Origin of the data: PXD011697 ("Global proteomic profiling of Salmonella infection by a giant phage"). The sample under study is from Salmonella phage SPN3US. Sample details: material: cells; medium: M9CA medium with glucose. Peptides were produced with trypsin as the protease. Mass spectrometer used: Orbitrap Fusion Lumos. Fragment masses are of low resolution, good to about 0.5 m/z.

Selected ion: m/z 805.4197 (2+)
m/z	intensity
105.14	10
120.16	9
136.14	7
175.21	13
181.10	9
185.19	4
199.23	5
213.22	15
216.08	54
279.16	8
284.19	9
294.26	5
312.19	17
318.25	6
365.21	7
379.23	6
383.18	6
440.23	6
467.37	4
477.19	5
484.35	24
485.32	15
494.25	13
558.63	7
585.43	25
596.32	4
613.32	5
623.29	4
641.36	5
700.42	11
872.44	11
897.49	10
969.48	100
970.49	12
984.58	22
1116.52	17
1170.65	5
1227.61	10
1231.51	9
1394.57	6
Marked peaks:
m/z 175.21: y1
m/z 185.19: a2
m/z 213.22: b2
m/z 284.19: a3
m/z 294.26: b3-H2O
m/z 312.19: b3
m/z 365.21: b4-H2O
m/z 383.18: b4
m/z 440.23: b5
m/z 467.37: y4-NH3
m/z 484.35: y4
m/z 897.49: y8
m/z 984.58: y9
m/z 1170.65: y10
m/z 1227.61: y11
Suggested sequence: [Delta:H(2)C(2)]-EGVAGWSGENLPLVR
Reliability: leaning, 80%
Not ruled out: anything else, doubtful, 20%
Observed mass: 1608.825 Da